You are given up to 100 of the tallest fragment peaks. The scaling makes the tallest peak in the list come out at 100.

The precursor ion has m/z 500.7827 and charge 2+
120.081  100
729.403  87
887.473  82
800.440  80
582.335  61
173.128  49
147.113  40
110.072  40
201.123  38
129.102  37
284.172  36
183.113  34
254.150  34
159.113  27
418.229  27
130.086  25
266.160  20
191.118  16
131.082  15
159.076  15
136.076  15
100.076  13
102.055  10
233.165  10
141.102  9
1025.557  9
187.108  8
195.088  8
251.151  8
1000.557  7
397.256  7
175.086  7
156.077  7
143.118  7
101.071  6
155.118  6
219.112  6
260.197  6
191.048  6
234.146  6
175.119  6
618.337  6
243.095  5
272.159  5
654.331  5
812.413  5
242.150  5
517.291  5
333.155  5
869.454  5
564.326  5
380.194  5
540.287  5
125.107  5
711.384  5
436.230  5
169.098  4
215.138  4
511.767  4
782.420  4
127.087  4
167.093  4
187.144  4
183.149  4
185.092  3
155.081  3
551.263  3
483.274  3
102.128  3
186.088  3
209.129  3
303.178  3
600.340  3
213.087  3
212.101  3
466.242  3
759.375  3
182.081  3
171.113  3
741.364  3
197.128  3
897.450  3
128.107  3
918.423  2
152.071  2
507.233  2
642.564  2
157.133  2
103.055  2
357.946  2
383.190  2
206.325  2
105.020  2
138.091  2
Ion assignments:
147.113,y1 +K
284.172,y2 +H
397.256,y3 +L
582.335,y5 +GQ
729.403,y6 +F
800.440,y7 +A
887.473,y8 +S
201.123,b2 +LS
272.159,b3 +A
129.102,y1-H2O
130.086,y1-NH3
266.160,y2-H2O
869.454,y8-H2O
183.113,b2-H2O
254.150,b3-H2O
173.128,a2
1000.557,precursor
131.082,int(SA-CO)
159.076,int(SA)
186.088,int(GQ)
191.118,int(AF-CO)
219.112,int(AF)
242.150,int(QL)
251.151,int(LH)
333.155,int(FGQ)
436.230,int(GQLH)
101.071,imm Q
110.072,imm H
120.081,imm F
Matches:
1. LSAFGQLHK (0.99)
Elemental formula: C46H73N13O12; Theoretical neutral mass: 999.5502 Da; Share of listed intensity explained: 72%; Bond coverage: 7 of 8; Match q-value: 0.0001; Measured neutral mass: 999.551 Da

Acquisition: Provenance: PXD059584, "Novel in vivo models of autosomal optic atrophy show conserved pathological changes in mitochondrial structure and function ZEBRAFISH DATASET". The sample was sourced from Danio rerio. Sample conditions: material: larval heads. The peptides come from proteins digested with trypsin. Spectra from Q Exactive. Where isotope peaks gave a fragment's charge, it was converted to its singly charged m/z.